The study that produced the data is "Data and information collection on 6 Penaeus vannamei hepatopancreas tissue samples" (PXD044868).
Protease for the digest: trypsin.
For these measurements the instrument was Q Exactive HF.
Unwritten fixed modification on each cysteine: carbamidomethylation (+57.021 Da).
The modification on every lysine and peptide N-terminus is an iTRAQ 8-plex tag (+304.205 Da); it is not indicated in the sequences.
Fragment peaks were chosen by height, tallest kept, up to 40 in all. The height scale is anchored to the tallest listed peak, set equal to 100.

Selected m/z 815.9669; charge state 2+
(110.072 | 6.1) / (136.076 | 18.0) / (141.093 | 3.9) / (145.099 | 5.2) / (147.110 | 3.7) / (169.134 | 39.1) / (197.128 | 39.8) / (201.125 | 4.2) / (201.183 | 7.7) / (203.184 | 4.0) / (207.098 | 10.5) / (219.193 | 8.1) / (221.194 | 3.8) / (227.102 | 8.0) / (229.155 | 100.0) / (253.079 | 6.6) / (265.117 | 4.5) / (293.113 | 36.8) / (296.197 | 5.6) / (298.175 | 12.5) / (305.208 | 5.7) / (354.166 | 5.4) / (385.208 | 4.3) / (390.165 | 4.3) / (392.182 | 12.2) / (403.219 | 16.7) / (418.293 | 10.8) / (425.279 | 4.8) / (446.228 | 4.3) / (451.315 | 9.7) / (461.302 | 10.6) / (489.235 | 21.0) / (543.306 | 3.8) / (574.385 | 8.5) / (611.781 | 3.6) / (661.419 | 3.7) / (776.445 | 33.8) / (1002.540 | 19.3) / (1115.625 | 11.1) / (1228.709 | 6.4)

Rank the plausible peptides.
GVISDPELLPVTS 0.99

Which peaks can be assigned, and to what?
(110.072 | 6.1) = none / (136.076 | 18.0) = none / (141.093 | 3.9) = none / (145.099 | 5.2) = none / (147.110 | 3.7) = none / (169.134 | 39.1) = none / (197.128 | 39.8) = none / (201.125 | 4.2) = none / (201.183 | 7.7) = none / (203.184 | 4.0) = none / (207.098 | 10.5) = y2 / (219.193 | 8.1) = none / (221.194 | 3.8) = none / (227.102 | 8.0) = none / (229.155 | 100.0) = none / (253.079 | 6.6) = none / (265.117 | 4.5) = none / (293.113 | 36.8) = none / (296.197 | 5.6) = none / (298.175 | 12.5) = int. PVT / (305.208 | 5.7) = none / (354.166 | 5.4) = none / (385.208 | 4.3) = y4-H2O / (390.165 | 4.3) = none / (392.182 | 12.2) = none / (403.219 | 16.7) = y4 / (418.293 | 10.8) = none / (425.279 | 4.8) = none / (446.228 | 4.3) = none / (451.315 | 9.7) = none / (461.302 | 10.6) = b2 / (489.235 | 21.0) = none / (543.306 | 3.8) = none / (574.385 | 8.5) = b3 / (611.781 | 3.6) = none / (661.419 | 3.7) = b4 / (776.445 | 33.8) = b5 / (1002.540 | 19.3) = b7 / (1115.625 | 11.1) = b8 / (1228.709 | 6.4) = b9

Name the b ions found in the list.
b2, b3, b4, b5, b7, b8 and b9.

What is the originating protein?
Neurexin-4 (C7M84_022468, A0A423U6L7), residues 581 to 593.

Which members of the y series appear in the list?
y2 and y4.

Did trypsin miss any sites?
None.